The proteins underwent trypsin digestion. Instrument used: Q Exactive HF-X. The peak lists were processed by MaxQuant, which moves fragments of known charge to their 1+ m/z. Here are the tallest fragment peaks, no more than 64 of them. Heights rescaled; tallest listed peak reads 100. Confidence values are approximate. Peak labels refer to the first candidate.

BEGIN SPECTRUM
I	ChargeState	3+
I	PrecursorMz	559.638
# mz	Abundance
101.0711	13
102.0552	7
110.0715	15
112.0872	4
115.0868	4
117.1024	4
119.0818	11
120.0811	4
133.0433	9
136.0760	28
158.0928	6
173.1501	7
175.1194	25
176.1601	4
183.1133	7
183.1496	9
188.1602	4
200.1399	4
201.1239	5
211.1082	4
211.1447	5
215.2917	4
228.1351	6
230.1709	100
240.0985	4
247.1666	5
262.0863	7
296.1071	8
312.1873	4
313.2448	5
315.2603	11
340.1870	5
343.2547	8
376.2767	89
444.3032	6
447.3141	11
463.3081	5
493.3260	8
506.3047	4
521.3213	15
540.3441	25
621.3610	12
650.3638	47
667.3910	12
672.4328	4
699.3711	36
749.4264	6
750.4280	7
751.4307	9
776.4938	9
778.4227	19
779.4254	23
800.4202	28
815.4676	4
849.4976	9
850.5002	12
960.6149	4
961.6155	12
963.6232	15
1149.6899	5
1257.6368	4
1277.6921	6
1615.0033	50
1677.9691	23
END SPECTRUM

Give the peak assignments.
376.2767	y1
699.3711	y3
800.4202	y4
521.3213	b5
650.3638	b6
778.4227	b7
493.3260	a5
750.4280	a7
340.1870	int. PLE
101.0711	Imm-Q
102.0552	Imm-E
112.0872	Imm-R-NH3
133.0433	Imm-C(cam)
136.0760	Imm-Y
230.1709	cleaved tag

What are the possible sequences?
GPRPLEQVTC(cam)YK(tmt) (99%)

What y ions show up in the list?
y1, y3 and y4.